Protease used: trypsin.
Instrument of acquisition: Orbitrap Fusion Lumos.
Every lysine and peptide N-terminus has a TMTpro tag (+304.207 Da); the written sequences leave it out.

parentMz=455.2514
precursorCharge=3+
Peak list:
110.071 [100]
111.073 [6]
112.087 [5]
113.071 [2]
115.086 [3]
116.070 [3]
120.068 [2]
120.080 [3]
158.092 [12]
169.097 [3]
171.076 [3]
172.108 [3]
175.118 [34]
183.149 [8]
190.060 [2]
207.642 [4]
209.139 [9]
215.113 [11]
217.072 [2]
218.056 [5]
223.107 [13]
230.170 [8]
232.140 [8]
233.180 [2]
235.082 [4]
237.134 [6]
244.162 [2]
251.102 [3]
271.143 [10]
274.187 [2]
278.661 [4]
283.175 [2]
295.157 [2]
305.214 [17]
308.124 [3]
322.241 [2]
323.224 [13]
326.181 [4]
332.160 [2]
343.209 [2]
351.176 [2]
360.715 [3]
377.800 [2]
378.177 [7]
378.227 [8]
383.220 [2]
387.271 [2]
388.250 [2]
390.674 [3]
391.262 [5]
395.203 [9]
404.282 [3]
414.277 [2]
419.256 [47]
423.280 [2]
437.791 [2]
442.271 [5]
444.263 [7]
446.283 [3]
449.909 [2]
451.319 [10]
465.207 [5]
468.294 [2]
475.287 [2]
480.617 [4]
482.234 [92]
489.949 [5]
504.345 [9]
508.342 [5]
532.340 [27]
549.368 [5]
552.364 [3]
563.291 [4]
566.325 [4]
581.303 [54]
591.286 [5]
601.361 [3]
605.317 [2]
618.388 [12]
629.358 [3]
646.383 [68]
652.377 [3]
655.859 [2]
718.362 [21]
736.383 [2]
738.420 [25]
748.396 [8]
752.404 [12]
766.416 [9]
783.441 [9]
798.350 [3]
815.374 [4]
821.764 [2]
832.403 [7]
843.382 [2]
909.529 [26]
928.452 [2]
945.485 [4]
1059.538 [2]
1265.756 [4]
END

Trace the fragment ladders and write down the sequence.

Taking the precursor at m/z 455.2514 with its charge of 3+, we get a neutral mass of 1362.732 Da.

The y series goes from the C-terminus, and its starting value is water plus a proton (19.018):
y1 175.118: +156.100 = R
y2 232.140: +57.022 = G
y3 395.203: +163.063 = Y
y4 482.234: +87.031 = S
y5 581.303: +99.069 = V
y6 718.362: +137.059 = H
y7 832.403: +114.041 = N
y8 945.485: +113.082 = L/I
Subtract the last y ion from the whole peptide (MH+): 418.25 = N with the terminal +304.21

b fragments, read from the N-terminus, starting with one proton (1.007):
b1 419.256: +418.249 = N with the terminal +304.21
b2 532.340: +113.084 = L/I
b3 646.383: +114.043 = N
b4 783.441: +137.058 = H

Peptide matched to the spectrum: NLNHVSYGR, computed mass 1362.733 Da. Caveat: nothing in these steps tells L from I.

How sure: 0.99
What each peak is:
175.12  y1
232.14  y2
395.20  y3
482.23  y4
581.30  y5
718.36  y6
832.40  y7
945.49  y8
419.26  b1
532.34  b2
646.38  b3
783.44  b4
158.09  y1-NH3
215.11  y2-NH3
378.18  y3-NH3
465.21  y4-NH3
563.29  y5-H2O
815.37  y7-NH3
928.45  y8-NH3
629.36  b3-NH3
766.42  b4-NH3
383.22  b4-H2O^2+
391.26  a1
504.35  a2
618.39  a3
209.14  internal HV-CO
223.11  internal SY-CO
237.13  internal HV
251.10  internal SY
308.12  internal SYG
351.18  internal NHV
110.07  imm H
112.09  imm R-NH3
305.21  cleaved tag
111.07  imm H isotope